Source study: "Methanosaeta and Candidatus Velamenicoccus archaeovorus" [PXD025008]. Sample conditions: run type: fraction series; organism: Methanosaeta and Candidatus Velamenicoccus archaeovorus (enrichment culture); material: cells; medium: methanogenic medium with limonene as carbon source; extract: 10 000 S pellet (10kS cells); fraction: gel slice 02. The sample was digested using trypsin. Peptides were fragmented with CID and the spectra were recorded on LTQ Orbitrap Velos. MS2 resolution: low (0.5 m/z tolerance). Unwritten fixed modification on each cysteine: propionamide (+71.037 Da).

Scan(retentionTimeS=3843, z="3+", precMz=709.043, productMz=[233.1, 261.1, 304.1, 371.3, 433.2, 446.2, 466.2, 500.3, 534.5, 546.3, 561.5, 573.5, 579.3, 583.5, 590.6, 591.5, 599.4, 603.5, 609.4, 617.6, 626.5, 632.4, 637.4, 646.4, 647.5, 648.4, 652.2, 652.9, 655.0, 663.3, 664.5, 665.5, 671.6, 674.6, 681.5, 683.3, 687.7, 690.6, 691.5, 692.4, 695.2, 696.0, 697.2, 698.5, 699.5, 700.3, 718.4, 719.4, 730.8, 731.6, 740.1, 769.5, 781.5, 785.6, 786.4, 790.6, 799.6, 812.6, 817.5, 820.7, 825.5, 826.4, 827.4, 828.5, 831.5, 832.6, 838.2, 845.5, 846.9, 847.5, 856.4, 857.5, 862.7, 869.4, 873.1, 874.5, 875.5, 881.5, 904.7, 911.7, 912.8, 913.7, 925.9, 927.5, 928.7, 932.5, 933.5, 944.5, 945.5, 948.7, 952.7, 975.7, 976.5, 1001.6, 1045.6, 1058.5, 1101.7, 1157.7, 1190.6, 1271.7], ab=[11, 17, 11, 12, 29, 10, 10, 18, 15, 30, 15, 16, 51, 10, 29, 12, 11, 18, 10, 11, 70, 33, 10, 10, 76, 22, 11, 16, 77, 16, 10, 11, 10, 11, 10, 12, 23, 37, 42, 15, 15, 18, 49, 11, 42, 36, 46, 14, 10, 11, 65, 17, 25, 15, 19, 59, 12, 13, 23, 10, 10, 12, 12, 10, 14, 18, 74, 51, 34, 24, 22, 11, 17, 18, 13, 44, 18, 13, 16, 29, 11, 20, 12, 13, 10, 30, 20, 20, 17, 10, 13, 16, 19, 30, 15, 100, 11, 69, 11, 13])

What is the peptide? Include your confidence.
DIAPEQGKDILAGVATLEER
Certainty: 0.99

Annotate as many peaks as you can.
1058.5: y10, 655.0: b13++, 647.5: y5, 838.2: b17-H2O++, 626.5: b12++, 740.1: b15++, 790.6: b16++, 718.4: y6, 874.5: y8, 846.9: b17++, 546.3: y4, 911.7: b18++, 433.2: y3, 817.5: y7, 648.4: y5 M+1, 913.7: y17++, 875.5: y8 M+1, 945.5: y9, 534.5: b10++, 719.4: y6 M+1, 927.5: y9-H2O, 683.3: a7, 304.1: y2